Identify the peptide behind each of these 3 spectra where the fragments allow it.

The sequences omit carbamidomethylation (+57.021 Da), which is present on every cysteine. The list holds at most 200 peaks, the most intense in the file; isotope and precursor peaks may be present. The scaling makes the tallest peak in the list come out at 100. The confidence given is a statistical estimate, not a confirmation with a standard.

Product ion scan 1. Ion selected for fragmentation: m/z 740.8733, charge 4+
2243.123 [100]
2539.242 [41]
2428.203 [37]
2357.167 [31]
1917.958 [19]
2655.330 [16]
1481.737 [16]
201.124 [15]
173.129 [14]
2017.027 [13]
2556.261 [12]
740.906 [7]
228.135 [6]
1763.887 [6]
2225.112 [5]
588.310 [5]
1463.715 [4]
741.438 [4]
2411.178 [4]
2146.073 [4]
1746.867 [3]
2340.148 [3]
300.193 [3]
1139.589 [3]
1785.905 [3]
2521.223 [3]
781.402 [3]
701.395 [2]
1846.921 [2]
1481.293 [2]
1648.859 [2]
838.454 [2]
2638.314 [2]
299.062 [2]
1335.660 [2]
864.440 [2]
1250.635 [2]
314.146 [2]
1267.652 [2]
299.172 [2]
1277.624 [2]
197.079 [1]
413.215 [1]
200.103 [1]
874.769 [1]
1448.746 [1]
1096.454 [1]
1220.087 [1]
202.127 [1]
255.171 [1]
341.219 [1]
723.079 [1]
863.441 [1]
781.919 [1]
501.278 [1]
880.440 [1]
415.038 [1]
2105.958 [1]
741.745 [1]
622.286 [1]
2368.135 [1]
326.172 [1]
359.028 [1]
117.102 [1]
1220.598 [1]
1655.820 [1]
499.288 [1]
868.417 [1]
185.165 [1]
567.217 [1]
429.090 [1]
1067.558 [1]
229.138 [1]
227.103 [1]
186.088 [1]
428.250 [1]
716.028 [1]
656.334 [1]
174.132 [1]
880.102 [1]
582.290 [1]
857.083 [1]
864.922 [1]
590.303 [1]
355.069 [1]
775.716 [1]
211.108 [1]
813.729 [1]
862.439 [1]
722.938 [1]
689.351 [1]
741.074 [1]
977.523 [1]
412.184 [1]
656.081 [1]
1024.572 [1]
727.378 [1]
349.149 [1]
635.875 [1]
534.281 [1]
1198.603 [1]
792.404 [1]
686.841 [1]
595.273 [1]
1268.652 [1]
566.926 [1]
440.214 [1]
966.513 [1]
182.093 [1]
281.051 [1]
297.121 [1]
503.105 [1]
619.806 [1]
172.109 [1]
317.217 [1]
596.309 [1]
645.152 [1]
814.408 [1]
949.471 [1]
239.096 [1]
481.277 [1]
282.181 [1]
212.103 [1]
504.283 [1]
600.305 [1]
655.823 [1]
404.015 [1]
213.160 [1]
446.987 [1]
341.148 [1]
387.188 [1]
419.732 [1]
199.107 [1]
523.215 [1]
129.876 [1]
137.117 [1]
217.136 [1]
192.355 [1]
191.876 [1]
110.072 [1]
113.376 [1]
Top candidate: unknown
Precursor neutral mass: 2959.464 Da

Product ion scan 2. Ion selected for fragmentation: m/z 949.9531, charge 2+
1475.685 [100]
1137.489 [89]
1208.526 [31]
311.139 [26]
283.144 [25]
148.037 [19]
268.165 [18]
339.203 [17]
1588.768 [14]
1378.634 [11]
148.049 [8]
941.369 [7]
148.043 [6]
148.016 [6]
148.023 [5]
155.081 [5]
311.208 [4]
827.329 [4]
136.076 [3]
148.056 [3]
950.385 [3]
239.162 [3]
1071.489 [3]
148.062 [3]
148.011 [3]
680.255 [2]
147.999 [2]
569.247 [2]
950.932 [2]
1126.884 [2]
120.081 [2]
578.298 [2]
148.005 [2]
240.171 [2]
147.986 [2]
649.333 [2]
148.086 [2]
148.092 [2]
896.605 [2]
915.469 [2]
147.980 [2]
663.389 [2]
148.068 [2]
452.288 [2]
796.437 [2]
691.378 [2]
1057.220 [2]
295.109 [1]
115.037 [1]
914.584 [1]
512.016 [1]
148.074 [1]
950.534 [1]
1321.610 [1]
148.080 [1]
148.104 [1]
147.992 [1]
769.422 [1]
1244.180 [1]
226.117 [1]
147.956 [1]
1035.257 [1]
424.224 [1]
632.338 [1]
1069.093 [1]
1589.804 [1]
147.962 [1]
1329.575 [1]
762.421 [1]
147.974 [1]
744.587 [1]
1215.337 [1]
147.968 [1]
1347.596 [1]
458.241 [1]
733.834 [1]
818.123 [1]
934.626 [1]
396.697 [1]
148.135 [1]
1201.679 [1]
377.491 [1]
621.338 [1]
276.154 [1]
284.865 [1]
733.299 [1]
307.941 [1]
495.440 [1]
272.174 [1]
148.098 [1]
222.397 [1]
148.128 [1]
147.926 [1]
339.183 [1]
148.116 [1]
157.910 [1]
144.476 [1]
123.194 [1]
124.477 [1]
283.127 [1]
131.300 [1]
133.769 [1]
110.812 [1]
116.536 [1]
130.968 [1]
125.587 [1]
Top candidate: no confident match
Precursor neutral mass: 1897.892 Da

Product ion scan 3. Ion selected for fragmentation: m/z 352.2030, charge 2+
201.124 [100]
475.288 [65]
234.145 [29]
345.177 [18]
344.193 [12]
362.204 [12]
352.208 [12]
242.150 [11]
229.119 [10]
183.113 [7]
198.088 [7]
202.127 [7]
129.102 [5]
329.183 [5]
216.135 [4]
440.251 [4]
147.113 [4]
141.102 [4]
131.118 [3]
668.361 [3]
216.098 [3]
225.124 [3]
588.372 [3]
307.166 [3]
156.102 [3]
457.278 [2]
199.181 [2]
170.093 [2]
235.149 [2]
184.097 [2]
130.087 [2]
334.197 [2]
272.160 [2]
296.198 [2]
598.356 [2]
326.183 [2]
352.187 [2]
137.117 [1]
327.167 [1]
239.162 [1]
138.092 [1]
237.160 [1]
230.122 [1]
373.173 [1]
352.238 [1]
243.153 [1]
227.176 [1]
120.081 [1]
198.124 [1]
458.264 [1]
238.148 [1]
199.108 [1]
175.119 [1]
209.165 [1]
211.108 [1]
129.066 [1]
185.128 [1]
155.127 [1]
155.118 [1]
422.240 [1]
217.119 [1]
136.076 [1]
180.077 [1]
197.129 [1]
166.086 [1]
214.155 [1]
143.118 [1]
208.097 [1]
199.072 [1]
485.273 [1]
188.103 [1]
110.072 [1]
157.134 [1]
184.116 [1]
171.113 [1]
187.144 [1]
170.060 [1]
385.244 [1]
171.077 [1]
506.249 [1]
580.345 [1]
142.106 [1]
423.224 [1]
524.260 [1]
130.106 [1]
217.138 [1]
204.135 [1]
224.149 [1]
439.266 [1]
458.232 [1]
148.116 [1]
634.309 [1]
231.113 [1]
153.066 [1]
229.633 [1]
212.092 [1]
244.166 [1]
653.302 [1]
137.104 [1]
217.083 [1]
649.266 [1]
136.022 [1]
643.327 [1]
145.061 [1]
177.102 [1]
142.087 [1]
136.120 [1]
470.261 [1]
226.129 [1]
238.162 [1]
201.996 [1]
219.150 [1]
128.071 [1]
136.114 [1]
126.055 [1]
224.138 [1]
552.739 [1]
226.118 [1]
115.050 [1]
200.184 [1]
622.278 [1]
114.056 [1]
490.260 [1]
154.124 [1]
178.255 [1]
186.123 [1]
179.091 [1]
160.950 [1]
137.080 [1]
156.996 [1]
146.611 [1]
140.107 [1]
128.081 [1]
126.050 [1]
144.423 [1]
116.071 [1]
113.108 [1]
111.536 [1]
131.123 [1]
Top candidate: no reliable match
Precursor neutral mass: 702.391 Da

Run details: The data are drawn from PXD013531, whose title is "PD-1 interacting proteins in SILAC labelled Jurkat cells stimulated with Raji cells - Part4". Sample from Homo sapiens. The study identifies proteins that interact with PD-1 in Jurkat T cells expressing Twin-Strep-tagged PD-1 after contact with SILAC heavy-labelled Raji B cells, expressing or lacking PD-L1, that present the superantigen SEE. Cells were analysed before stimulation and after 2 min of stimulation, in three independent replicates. Cleaved with trypsin. Tandem mass spectra were obtained on Orbitrap Fusion Lumos. The peak lists were processed by MaxQuant, which moves fragments of known charge to their 1+ m/z.